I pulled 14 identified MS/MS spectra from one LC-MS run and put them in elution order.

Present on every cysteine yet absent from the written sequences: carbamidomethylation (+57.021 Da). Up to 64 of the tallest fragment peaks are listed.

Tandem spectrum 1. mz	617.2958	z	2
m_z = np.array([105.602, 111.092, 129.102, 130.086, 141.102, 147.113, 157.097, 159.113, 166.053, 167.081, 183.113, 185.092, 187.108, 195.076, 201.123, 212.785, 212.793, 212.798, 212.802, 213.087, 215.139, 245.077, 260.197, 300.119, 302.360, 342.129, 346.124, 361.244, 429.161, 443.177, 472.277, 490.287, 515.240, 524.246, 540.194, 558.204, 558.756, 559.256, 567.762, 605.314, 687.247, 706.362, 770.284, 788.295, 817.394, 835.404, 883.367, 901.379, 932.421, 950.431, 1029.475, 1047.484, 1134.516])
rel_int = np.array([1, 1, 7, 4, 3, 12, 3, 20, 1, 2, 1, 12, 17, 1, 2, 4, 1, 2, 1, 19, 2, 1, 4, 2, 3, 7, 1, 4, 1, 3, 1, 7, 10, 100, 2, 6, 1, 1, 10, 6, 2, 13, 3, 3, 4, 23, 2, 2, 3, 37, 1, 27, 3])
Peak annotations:
  129.102 y1-H2O
  130.086 y1-NH3
  147.113 y1
  157.097 internal SP-CO
  159.113 a2
  167.081 internal SP-H2O
  185.092 internal SP
  187.108 b2
  213.087 internal PD
  215.139 internal TL
  245.077 internal DE
  260.197 y2
  300.119 internal SPD
  342.129 internal PDE
  346.124 internal DET
  361.244 y3
  429.161 internal SPDE
  443.177 internal PDET
  472.277 y4-H2O
  490.287 y4
  515.240 y9-H2O++
  524.246 y9++
  558.204 internal PDETD
  558.756 y10-H2O++
  559.256 y10-H2O++ isotope
  567.762 y10++
  605.314 y5
  687.247 internal PDETDE
  706.362 y6
  817.394 y7-H2O
  835.404 y7
  932.421 y8-H2O
  950.431 y8
  1029.475 y9-H2O
  1047.484 y9
  1134.516 y10
Best candidate: VSPDETDETLK, secure
Molecular formula: C51H84N12O23
Source protein: Dihydroorotate dehydrogenase (quinone) (pyrD, Q5ZUH7)
Residues the ladder does not order: none

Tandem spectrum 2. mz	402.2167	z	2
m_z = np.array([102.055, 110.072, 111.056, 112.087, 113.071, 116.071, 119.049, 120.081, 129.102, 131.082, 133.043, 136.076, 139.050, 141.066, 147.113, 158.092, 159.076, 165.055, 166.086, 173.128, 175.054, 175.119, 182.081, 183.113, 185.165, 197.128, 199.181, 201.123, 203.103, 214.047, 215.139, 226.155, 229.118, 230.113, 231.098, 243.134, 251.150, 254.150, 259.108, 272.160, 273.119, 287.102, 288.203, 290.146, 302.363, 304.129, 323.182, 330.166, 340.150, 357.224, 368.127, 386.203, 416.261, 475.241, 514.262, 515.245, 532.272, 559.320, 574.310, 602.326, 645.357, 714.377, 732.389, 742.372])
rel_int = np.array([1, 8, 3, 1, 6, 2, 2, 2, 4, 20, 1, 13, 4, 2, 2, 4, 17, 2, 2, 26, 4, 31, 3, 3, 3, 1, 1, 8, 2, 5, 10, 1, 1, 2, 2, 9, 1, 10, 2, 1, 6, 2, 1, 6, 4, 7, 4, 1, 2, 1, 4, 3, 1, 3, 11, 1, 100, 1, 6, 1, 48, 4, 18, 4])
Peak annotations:
  102.055 imm. E
  112.087 imm. R-NH3
  131.082 a2
  141.066 b2-H2O
  158.092 y1-NH3
  159.076 b2
  173.128 internal SI-CO
  175.119 y1
  183.113 internal SI-H2O
  201.123 internal SI
  215.139 internal IE-CO
  229.118 internal LD
  243.134 internal IE
  254.150 b3-H2O
  272.160 b3
  273.119 y2-NH3
  290.146 y2
  323.182 y5++
  330.166 internal SIE
  386.203 y3-NH3
  514.262 y4-H2O
  515.245 y4-NH3
  532.272 y4
  645.357 y5
  714.377 y6-H2O
  732.389 y6
Best candidate: ASIELDR, probable
Molecular formula: C33H58N10O13
Source protein: Large ribosomal subunit protein bL20 (rplT, Q5ZS07)
Residues the ladder does not order: E4-L5

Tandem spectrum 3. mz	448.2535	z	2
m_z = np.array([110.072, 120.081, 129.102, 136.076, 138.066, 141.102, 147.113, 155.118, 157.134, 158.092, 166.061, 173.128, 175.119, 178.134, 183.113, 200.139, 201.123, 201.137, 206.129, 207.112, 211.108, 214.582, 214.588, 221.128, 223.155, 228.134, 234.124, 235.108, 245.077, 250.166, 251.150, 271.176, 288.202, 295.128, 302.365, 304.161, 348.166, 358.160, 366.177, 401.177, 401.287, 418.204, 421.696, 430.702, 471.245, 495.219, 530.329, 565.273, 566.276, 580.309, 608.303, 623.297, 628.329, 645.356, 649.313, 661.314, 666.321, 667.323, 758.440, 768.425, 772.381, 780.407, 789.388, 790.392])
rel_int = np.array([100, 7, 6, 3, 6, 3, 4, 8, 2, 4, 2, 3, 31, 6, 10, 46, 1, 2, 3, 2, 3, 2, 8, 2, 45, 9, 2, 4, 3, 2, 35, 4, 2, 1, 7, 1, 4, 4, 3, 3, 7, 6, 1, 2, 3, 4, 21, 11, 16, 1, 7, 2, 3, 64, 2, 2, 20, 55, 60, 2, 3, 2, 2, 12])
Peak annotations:
  110.072 imm. H
  158.092 y1-NH3
  175.119 y1
  201.123 a2
  211.108 b2-H2O
  271.176 y2-NH3
  288.202 y2
  348.166 b3-H2O
  366.177 b3
  401.287 y3
  495.219 b4
  530.329 y4
  580.309 a5
  608.303 b5
Best candidate: DIHEIIR, probable
Molecular formula: C39H66N12O12
Source protein: Dot/Icm T4SS effector Lem6 (lem6, A0AAN5T1U0)
Residues the ladder does not order: D1-H3

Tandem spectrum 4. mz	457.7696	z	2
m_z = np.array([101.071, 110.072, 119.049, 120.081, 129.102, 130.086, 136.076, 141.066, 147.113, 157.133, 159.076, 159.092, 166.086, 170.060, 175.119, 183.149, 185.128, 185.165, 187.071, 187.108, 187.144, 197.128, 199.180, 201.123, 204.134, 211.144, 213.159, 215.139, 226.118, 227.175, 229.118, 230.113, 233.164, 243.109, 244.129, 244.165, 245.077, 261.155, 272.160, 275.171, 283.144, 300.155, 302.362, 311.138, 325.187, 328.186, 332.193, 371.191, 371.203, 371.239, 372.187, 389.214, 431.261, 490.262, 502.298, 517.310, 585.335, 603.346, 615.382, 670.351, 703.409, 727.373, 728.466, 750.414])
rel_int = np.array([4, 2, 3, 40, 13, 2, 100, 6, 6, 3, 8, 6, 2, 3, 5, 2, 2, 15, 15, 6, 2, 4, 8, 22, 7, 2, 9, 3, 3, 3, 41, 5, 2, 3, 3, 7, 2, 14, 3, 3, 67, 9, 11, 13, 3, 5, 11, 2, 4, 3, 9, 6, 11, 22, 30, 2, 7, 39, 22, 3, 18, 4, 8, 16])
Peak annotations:
  129.102 y1-H2O
  130.086 y1-NH3
  147.113 y1
  159.076 a2
  187.071 b2
  187.108 y2-NH3
  204.134 y2
  272.160 a3
  275.171 y3
  300.155 b3
  332.193 y4
  431.261 y5
  502.298 y6
  615.382 y7
  728.466 y8
  750.414 b9-H2O
Best candidate: GEIIAVGAGK, secure
Molecular formula: C40H71N11O13
Source protein: Co-chaperonin GroES (groES, P26879)
Residues the ladder does not order: G1-E2

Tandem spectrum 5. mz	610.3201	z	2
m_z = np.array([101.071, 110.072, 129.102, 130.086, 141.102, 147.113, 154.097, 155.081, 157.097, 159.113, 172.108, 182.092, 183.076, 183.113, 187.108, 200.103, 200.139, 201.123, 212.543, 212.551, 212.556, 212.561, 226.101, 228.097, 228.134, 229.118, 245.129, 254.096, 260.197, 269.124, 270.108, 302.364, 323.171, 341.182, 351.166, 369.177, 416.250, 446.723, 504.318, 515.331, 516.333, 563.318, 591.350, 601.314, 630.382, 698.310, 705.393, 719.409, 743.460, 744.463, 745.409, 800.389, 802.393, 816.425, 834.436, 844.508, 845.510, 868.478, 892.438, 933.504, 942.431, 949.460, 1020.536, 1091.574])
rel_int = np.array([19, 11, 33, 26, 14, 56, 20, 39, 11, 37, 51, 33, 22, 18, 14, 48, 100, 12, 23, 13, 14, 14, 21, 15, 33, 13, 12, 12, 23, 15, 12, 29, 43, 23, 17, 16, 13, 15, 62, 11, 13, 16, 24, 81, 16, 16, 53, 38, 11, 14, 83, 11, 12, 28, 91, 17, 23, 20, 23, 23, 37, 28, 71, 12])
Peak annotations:
  101.071 a1
  129.102 y1-H2O
  130.086 y1-NH3
  147.113 y1
  159.113 internal SV-CO
  172.108 a2
  182.092 b2-H2O
  183.076 b2-NH3
  187.108 internal SV
  200.103 b2
  201.123 internal VE-CO
  229.118 internal VE
  245.129 internal PF
  260.197 y2
  269.124 b3-H2O
  270.108 b3-NH3
  369.177 b4-NH3
  504.318 y4
  591.350 y5
  601.314 p-H2O++
  698.310 b7-H2O
  705.393 y6
  816.425 y7-H2O
  834.436 y7
  933.504 y8
  942.431 b9-H2O
  1020.536 y9
  1091.574 y10
Best candidate: QASVENSPFIK, secure
Molecular formula: C54H86N14O18
Source protein: Thiol:disulfide interchange protein DsbD (dsbD_2, A0A378K5L8)
Residues the ladder does not order: P8-F9

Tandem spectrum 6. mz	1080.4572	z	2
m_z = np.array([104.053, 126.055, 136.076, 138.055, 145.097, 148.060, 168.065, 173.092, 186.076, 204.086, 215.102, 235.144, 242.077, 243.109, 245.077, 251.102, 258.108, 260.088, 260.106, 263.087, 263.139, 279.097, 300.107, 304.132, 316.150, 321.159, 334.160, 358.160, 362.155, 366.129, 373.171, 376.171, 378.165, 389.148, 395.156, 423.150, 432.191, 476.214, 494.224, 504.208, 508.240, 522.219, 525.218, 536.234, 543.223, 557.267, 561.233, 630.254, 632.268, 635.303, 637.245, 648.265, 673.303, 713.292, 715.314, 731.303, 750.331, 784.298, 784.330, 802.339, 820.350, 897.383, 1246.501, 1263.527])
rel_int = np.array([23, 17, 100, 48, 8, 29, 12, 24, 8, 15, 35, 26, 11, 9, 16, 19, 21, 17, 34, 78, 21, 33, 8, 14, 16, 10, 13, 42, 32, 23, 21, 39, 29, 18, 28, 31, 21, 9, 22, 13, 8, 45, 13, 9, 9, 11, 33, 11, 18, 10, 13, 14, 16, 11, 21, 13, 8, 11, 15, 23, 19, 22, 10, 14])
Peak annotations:
  104.053 imm. M
  136.076 imm. Y
  145.097 a2
  148.060 y1
  173.092 b2
  242.077 internal GSD-H2O
  245.077 y2-H2O
  260.088 internal GSD
  263.087 y2
  304.132 b3
  362.155 y3
  366.129 internal SDY
  373.171 internal LGSD
  378.165 internal DYV
  389.148 internal MQE
  423.150 internal GSDY
  432.191 b4
  525.218 y4
  543.223 b5-H2O
  561.233 b5
  630.254 b6-H2O
  648.265 b6
  731.303 b7-H2O
  784.298 y7
  802.339 b8-H2O
  820.350 b8
  897.383 y8
  1246.501 b12-NH3
  1263.527 b12
Best candidate: TAMQESTASNNQLGSDYVDE, secure
Molecular formula: C86H134N24O39S
Residues the ladder does not order: T1-A2, T7-A8, S9-Q12, G14-D16

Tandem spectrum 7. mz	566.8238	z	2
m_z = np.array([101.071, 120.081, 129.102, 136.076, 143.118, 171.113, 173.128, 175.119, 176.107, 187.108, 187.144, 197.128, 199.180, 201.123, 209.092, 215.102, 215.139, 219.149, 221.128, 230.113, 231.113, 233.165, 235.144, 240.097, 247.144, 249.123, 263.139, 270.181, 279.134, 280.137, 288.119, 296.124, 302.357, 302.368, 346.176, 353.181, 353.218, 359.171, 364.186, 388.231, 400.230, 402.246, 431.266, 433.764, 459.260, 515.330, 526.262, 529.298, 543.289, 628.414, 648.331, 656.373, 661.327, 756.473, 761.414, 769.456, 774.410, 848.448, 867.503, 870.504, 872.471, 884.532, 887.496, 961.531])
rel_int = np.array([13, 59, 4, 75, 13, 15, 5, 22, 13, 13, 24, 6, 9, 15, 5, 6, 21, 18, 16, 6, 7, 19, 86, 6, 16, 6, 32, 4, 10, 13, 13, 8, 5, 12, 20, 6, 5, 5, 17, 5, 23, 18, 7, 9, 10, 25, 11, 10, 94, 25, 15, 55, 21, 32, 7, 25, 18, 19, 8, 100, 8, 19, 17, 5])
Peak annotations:
  101.071 imm. Q
  120.081 imm. F
  175.119 y1
  221.128 a2
  231.113 b2-H2O
  249.123 b2
  359.171 b3-H2O
  402.246 y3
  515.330 y4
  628.414 y5
  756.473 y6
  867.503 y7-NH3
  884.532 y7
Best candidate: FTQQLINLR, probable
Molecular formula: C51H85N15O14
Residues the ladder does not order: F1-T2, N7-L8

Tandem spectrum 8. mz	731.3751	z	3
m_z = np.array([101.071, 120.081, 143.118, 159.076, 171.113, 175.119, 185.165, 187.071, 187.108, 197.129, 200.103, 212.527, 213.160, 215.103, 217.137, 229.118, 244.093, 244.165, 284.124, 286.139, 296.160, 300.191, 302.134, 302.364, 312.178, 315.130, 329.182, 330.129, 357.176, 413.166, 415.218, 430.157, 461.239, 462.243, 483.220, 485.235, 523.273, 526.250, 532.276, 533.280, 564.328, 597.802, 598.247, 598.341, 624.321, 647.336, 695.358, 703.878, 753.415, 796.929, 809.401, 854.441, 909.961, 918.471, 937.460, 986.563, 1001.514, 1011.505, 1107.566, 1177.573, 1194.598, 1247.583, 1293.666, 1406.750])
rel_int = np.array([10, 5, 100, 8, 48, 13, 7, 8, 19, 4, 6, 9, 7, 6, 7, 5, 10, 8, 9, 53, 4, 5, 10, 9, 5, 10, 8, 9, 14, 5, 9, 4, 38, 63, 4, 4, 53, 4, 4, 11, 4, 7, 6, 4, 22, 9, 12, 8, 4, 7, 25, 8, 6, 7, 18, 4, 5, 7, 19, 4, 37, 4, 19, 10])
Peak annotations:
  101.071 imm. Q
  143.118 a2
  159.076 internal DA-CO
  171.113 b2
  175.119 y1
  185.165 internal VI-CO
  187.071 internal DA
  187.108 internal SV
  200.103 internal AQ
  213.160 internal VI
  229.118 internal LD
  244.093 internal QD
  284.124 internal DSV-H2O
  286.139 b3
  300.191 internal SVI
  302.134 internal DSV
  312.178 y2
  315.130 internal DAQ
  329.182 a4
  357.176 b4
  415.218 internal DSVI
  430.157 internal DAQD
  485.235 b5
  523.273 y4
  597.802 y11++
  624.321 y5
  647.336 y12++
  695.358 y6
  703.878 y13++
  753.415 y14++
  796.929 y15++
  809.401 y7
  854.441 y16++
  909.961 y17-NH3++
  918.471 y17++
  937.460 y8
  1011.505 y19++
  1107.566 y10
  1177.573 y11-NH3
  1194.598 y11
  1293.666 y12
  1406.750 y13
Best candidate: GLDAQDSVIVSGLQNATPNHR, secure
Molecular formula: C91H150N30O33
Source protein: Efflux RND transporter periplasmic adaptor subunit (lmxE, Q8RNR1)
Residues the ladder does not order: G1-L2, G12-L13, P18-N19

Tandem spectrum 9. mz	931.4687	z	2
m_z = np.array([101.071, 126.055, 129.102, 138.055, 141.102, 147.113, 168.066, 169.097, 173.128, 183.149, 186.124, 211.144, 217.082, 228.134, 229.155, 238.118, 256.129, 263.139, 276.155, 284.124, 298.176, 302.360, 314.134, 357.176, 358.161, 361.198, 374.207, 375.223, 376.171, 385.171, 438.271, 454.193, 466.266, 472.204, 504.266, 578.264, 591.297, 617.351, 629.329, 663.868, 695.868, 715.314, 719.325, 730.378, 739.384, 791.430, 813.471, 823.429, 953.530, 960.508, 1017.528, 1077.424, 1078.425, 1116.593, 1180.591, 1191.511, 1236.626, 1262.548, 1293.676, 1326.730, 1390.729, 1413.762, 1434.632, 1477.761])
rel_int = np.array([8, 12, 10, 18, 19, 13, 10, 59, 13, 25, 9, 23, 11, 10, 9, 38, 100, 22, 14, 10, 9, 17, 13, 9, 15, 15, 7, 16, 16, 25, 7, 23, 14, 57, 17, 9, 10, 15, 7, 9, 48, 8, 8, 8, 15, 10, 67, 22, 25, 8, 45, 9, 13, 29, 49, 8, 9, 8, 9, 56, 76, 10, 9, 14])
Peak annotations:
  129.102 y1-H2O
  141.102 internal PA-CO
  147.113 y1
  169.097 internal PA
  183.149 internal PI-CO
  211.144 internal PI
  217.082 b2
  238.118 internal PAS-H2O
  256.129 internal PAS
  276.155 y2
  284.124 internal DPA
  298.176 internal SPI
  314.134 b3
  357.176 a4
  358.161 internal EVE
  374.207 internal PIY
  375.223 y3
  385.171 b4
  454.193 b5-H2O
  466.266 internal PASPI
  472.204 b5
  504.266 y4
  578.264 internal PIYGM(ox)
  617.351 y5
  629.329 internal PASPIY
  663.868 y12-CH4SO++
  695.868 y12++
  730.378 y13-H2O++
  739.384 y13++
  791.430 y15-CH4SO++
  813.471 y7
  823.429 y15++
  953.530 y9-CH4SO
  960.508 y8
  1017.528 y9
  1116.593 y10-CH4SO
  1180.591 y10
  1293.676 y11
  1326.730 y12-CH4SO
  1390.729 y12
  1413.762 y13-CH4SO
  1477.761 y13
Best candidate: TDPASPIYGM(ox)PVLEVEK, secure
Molecular formula: C83H132N18O28S
Residues the ladder does not order: T1-D2, P11-V12

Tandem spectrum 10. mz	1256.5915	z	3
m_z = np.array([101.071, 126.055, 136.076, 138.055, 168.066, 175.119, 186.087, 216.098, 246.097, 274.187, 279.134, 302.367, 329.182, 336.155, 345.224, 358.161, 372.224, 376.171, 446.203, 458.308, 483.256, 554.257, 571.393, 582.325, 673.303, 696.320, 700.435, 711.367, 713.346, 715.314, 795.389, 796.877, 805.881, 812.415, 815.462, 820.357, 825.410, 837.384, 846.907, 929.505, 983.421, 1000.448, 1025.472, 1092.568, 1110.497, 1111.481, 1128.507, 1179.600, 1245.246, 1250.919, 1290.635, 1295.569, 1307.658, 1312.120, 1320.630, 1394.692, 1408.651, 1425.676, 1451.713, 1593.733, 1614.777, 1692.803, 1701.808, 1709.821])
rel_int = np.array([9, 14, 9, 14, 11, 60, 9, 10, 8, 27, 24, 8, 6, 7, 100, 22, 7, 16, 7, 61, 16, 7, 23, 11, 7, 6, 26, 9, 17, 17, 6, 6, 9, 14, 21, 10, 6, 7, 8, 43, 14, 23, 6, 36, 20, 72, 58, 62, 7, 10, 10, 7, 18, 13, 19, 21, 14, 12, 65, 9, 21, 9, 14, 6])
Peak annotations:
  101.071 a1
  136.076 imm. Y
  175.119 y1
  186.087 internal GQ
  216.098 b2
  274.187 y2
  329.182 b3
  345.224 y3
  358.161 internal DEI
  458.308 y4
  483.256 internal PSLGQ
  554.257 b5-NH3
  571.393 y5
  582.325 internal PSLGQV
  700.435 y6
  713.346 b12++
  796.877 b14-H2O++
  805.881 b14++
  815.462 y7
  820.357 b7-NH3
  837.384 b7
  846.907 b15-NH3++
  929.505 y8
  983.421 b8-NH3
  1000.448 b8
  1025.472 b18-NH3++
  1092.568 y9
  1110.497 b9-H2O
  1111.481 b9-NH3
  1128.507 b9
  1179.600 y10
  1250.919 p-NH3+++
  1290.635 y11-NH3
  1295.569 b11-NH3
  1307.658 y11
  1312.120 y24-NH3++
  1320.630 y24++
  1394.692 y12
  1408.651 b12-NH3
  1425.676 b12
  1451.713 y13
  1593.733 b14-NH3
  1614.777 y14
  1692.803 b15-NH3
  1701.808 y15
  1709.821 b15
Best candidate: QSLNQEHYQPSLGQVENNSYGSQSYNDEIIAVR, secure
Molecular formula: C160H243N47O59
Residues the ladder does not order: Q1-S2, N4-H7, P10-L12, G13-Q14, E16-N18

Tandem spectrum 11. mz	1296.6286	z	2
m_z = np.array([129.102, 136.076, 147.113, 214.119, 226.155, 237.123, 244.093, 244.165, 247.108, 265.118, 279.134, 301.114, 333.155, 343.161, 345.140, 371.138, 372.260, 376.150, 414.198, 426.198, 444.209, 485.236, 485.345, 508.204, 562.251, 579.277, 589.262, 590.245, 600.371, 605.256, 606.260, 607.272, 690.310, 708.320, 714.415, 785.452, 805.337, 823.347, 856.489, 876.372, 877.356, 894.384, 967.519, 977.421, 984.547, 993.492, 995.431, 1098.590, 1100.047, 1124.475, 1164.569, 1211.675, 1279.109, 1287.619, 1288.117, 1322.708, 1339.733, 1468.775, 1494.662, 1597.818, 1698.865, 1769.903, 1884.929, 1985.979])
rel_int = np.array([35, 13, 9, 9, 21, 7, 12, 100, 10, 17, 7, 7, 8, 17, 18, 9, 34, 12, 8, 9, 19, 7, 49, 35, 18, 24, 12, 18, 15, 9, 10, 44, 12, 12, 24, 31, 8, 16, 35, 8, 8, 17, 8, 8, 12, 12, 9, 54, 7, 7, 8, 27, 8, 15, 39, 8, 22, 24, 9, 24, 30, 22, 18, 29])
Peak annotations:
  129.102 y1-H2O
  136.076 imm. Y
  147.113 y1
  214.119 internal NV
  226.155 y2-H2O
  237.123 a2
  244.093 internal EN
  244.165 y2
  247.108 b2-H2O
  265.118 b2
  301.114 internal AND
  343.161 internal ENV
  345.140 internal TEN
  372.260 y3
  376.150 b3-H2O
  414.198 internal ANDL
  444.209 internal TENV
  485.236 internal EQIN
  485.345 y4
  508.204 b4
  579.277 a5
  589.262 b5-H2O
  590.245 b5-NH3
  600.371 y5
  607.272 b5
  690.310 b6-H2O
  708.320 b6
  714.415 y6
  785.452 y7
  805.337 b7-H2O
  823.347 b7
  856.489 y8
  876.372 b8-H2O
  877.356 b8-NH3
  894.384 b8
  967.519 y9-NH3
  977.421 b9-H2O
  984.547 y9
  993.492 y18++
  995.431 b9
  1098.590 y10
  1100.047 y20++
  1124.475 b10
  1164.569 y21++
  1211.675 y11
  1287.619 p-H2O++
  1288.117 p-NH3++
  1322.708 y12-NH3
  1339.733 y12
  1468.775 y13
  1494.662 b13
  1597.818 y14
  1698.865 y15
  1769.903 y16
  1884.929 y17
  1985.979 y18
Best candidate: YTENVTDATEEQINQAANDLKPK, secure
Molecular formula: C109H174N30O43
Source protein: Cytochrome bd-I ubiquinol oxidase subunit CydA (JBJ86_12405, A0AAN5PJI9)
Residues the ladder does not order: Y1-T2

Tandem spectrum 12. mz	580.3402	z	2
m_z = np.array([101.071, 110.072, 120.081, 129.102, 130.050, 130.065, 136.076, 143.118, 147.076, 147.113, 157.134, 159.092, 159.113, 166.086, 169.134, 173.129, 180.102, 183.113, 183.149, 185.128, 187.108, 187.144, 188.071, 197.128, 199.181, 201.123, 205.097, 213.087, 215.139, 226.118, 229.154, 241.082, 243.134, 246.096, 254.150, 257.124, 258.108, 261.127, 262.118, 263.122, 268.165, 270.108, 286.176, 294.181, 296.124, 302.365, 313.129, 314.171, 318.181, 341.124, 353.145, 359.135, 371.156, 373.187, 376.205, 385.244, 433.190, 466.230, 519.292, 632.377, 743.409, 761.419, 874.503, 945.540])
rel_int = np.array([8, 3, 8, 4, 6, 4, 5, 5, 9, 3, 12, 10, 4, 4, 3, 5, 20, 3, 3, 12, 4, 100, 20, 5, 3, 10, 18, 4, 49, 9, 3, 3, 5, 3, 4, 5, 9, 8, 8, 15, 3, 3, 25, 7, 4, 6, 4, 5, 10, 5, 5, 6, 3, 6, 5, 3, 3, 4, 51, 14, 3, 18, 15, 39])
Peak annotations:
  101.071 imm. Q
  120.081 imm. F
  129.102 y1-H2O
  147.113 y1
  157.134 internal LA-CO
  185.128 internal LA
  187.144 a2
  197.128 b2-H2O
  215.139 b2
  226.118 internal PQ
  243.134 internal LE
  268.165 b3-H2O
  286.176 b3
  294.181 y2
  314.171 internal ALE
  373.187 internal PQF
  519.292 y4
  632.377 y5
  743.409 y6-H2O
  761.419 y6
  874.503 y7
  945.540 y8
Best candidate: TLALELPQFK, secure
Molecular formula: C55H90N12O15
Residues the ladder does not order: T1-L2, P7-Q8

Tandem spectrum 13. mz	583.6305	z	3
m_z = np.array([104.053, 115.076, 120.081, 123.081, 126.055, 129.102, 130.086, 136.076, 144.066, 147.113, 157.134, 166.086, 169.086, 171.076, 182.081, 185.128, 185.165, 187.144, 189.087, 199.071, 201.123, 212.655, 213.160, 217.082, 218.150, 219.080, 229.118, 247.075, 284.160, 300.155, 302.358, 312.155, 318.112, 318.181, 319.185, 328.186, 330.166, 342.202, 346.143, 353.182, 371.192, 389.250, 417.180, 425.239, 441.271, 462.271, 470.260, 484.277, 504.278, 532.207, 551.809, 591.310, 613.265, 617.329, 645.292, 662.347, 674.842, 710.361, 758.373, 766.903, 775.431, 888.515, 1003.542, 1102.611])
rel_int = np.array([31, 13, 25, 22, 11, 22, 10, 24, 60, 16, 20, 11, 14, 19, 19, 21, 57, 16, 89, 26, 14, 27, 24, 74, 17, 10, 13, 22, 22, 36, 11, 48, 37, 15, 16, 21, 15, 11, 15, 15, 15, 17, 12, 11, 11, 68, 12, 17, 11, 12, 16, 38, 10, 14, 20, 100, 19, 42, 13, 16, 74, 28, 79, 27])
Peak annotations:
  104.053 imm. M
  129.102 y1-H2O
  130.086 y1-NH3
  147.113 y1
  157.134 internal IA-CO
  185.128 internal IA
  189.087 a2
  199.071 b2-H2O
  201.123 internal DL-CO
  217.082 b2
  219.080 internal DM-CO
  229.118 internal DL
  247.075 internal DM
  300.155 internal IAD
  312.155 b3-H2O
  318.112 internal ADM
  328.186 internal VDL
  330.166 b3
  342.202 internal DLI
  346.143 internal DMV
  389.250 y3
  417.180 internal ADMV
  441.271 internal VDLI
  504.278 y4
  551.809 y10++
  591.310 y5
  617.329 y11++
  662.347 y6
  674.842 y12++
  710.361 y13++
  766.903 y14++
  775.431 y7
  888.515 y8
  1003.542 y9
  1102.611 y10
Best candidate: DTIADMVDLIASDNKK, secure
Molecular formula: C73H125N19O28S
Residues the ladder does not order: D1-T2, N14-K15

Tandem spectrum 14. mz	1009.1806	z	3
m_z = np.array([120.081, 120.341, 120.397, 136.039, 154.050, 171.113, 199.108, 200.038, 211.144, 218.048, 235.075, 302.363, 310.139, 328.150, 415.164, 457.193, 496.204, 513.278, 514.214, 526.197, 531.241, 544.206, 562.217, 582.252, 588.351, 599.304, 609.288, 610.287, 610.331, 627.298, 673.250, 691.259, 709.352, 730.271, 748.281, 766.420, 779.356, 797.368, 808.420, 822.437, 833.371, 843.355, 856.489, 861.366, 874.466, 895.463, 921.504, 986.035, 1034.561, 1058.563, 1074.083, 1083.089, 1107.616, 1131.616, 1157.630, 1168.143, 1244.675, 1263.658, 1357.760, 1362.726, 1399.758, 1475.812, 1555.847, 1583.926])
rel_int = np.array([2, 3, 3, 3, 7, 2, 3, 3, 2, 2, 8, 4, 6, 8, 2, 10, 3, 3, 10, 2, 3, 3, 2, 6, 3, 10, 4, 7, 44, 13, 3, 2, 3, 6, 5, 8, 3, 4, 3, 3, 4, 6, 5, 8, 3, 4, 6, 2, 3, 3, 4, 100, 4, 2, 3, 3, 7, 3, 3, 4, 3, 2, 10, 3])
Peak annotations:
  171.113 internal GI
  199.108 internal PT
  211.144 internal IP
  235.075 b2
  310.139 internal PTE-H2O
  328.150 internal PTE
  415.164 b4-H2O
  457.193 internal PTEE
  513.278 y5
  514.214 internal PTEEG
  544.206 b5-H2O
  562.217 b5
  582.252 internal PPSAND
  610.331 y6
  627.298 internal PTEEGI
  673.250 b6-H2O
  691.259 b6
  730.271 b7-H2O
  748.281 b7
  766.420 y8
  797.368 b8-CH4SO
  833.371 a8
  843.355 b8-H2O
  861.366 b8
  895.463 y9
  986.035 y19++
  1034.561 y20++
  1074.083 y21-H2O++
  1083.089 y21++
  1107.616 y11
  1168.143 y23++
  1244.675 y12
  1357.760 y13
  1583.926 y15
Best candidate: SM(ox)PTEEGIPPSANDLLLHVLEGVPPPGSR, secure
Molecular formula: C132H213N35O44S
Residues the ladder does not order: S1-M2, P3-E5, S11-D14, V19-L20, G22-V23, P25-R29
Further peaks fit a co-eluting peptide: ASSSPIIVDNLVLVGFSDGK [z=2] - y6 610.287, y7 709.352, y8 822.437, y9 921.504, y12 1263.658, y13 1362.726, y14 1475.812

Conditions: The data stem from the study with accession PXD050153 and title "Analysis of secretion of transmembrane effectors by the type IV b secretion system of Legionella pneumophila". Species sampled: Legionella pneumophila. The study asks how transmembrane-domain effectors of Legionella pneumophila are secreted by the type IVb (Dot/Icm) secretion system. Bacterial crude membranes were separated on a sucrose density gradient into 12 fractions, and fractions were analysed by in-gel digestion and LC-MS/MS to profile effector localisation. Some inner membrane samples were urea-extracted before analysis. Sucrose gradient membrane fractionation into 12 fractions, optional 8 M urea extraction, SDS-PAGE, in-gel trypsin/chymotrypsin digestion; Easy-nLC 1200 reversed phase 57 or 87 min gradient, Q Exactive HF data-dependent HCD. Proteins were proteolysed with trypsin. Which fragmentation method? HCD.